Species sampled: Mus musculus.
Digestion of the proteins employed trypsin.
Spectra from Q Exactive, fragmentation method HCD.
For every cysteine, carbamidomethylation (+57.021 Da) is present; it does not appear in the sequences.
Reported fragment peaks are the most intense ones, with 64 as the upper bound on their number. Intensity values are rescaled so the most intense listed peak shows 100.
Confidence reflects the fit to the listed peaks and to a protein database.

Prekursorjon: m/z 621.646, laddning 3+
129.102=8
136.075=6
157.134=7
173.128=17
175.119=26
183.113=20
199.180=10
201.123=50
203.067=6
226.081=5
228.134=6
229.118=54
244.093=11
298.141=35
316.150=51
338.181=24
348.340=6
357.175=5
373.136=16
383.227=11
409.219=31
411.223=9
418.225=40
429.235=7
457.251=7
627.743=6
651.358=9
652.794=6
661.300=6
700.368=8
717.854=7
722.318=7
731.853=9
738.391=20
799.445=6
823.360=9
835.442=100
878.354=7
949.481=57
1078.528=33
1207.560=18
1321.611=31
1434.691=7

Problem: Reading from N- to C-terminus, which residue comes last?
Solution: R (arginine).

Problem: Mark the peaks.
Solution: 136.08 = Y immonium, 175.12 = y1, 201.12 = a2, 203.07 = int DS, 226.08 = int NE-H2O, 228.13 = int LN, 229.12 = b2, 244.09 = int NE, 298.14 = b3-H2O, 316.15 = b3, 338.18 = y2, 357.18 = int LNE, 373.14 = int NEE, 409.22 = y3, 411.22 = b4-H2O, 418.23 = y6++, 429.24 = b4, 651.36 = y4, 652.79 = y10-NH3++, 661.30 = y10++, 717.85 = y11++, 738.39 = y5, 835.44 = y6, 949.48 = y7, 1078.53 = y8, 1207.56 = y9, 1321.61 = y10, 1434.69 = y11

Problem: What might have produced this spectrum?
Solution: {"IDSLLNEENPSK[+114.0429]AYR": "99%"}

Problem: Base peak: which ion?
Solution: m/z 835.442 is labelled y6, which refers to the last 6 residues (PSKAYR), charge 1+.

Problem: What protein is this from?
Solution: Lipoprotein lipase (Lpl, P11152), residues 276 to 290.

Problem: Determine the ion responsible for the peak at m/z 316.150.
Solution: mz=316.150; ion=b3; description=the first 3 residues (IDS), charge 1+